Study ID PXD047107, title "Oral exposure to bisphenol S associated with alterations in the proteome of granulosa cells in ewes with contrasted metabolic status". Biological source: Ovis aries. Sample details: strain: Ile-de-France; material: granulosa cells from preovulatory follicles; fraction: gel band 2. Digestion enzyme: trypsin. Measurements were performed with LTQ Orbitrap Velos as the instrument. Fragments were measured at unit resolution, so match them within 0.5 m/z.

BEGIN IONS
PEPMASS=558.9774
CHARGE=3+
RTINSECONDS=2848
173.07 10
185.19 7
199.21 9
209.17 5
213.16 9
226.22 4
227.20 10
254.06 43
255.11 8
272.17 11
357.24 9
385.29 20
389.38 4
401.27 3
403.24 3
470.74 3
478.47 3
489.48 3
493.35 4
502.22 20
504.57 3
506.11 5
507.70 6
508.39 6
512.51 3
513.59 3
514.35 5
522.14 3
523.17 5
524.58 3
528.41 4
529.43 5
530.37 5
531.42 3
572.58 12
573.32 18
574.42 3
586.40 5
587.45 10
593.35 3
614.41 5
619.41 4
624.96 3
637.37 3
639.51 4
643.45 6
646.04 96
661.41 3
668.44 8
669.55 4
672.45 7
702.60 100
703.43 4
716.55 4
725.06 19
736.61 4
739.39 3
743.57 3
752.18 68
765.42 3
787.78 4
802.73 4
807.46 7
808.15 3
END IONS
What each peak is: 702.60 y_12 2+, 646.04 y_11 2+, 752.18 y_13 2+, 254.06 b_3-H2O, 502.22 y_4 or b_9 2+, 385.29 b_4, 573.32 y_5, 572.58 y_10 2+, 272.17 b_3, 173.07 b_2, 587.45 b_11 2+, 357.24 a_4, 672.45 y_6, 574.42 y_5 isotope, 661.41 b_6
Sequences that fit:
1. ATVIFEGERVAIQNK	0.99
Formula: C74H123N21O23; Calculated monoisotopic mass: 1673.9101 Da; Explained intensity: 65%; Cleavages seen: 8 of 14; Residues the ladder does not order: A1-T2, G7-R9, I12-K15